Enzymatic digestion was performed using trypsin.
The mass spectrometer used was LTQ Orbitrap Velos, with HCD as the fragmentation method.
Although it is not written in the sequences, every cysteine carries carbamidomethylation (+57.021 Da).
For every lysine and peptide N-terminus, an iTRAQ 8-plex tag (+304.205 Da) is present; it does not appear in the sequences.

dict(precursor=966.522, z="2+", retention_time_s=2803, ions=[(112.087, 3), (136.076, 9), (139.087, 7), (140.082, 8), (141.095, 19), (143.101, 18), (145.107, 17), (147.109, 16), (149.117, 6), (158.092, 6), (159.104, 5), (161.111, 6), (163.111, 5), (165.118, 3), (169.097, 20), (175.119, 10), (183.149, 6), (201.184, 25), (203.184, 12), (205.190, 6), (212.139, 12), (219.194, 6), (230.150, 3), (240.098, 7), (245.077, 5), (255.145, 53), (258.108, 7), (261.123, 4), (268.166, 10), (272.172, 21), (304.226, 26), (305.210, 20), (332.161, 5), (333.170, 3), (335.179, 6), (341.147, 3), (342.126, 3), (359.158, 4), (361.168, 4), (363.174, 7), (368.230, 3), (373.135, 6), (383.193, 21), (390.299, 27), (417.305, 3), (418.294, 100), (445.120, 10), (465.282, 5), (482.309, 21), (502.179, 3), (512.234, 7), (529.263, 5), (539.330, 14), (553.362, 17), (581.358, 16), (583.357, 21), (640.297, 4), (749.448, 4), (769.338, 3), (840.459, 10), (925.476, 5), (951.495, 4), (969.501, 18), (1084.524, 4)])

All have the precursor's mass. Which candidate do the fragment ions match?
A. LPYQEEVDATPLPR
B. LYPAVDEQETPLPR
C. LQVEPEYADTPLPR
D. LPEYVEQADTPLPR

B fits best. b and y ions that find a matching peak: 5 for A, 10 for B, 5 for C and 5 for D.

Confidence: 0.99
Assigned peaks: 112.087 is imm R-NH3; 136.076 is imm Y; 158.092 is y_1-NH3; 169.097 is internal PA; 175.119 is y_1; 240.098 is internal EQ-H2O; 245.077 is internal DE; 255.145 is y_2-NH3; 258.108 is internal EQ; 261.123 is internal YP; 268.166 is internal PAV; 272.172 is y_2; 305.210 is tag ion; 332.161 is internal YPA; 341.147 is internal QET-H2O; 359.158 is internal QET; 368.230 is y_3-NH3; 373.135 is internal DEQ; 383.193 is internal PAVD; 390.299 is a_1; 418.294 is b_1; 465.282 is y_4-NH3; 482.309 is y_4; 502.179 is internal DEQE; 512.234 is internal PAVDE; 553.362 is a_2; 581.358 is b_2; 583.357 is y_5; 640.297 is internal PAVDEQ; 749.448 is b_4; 840.459 is y_7; 951.495 is y_8-H2O; 969.501 is y_8; 1084.524 is y_9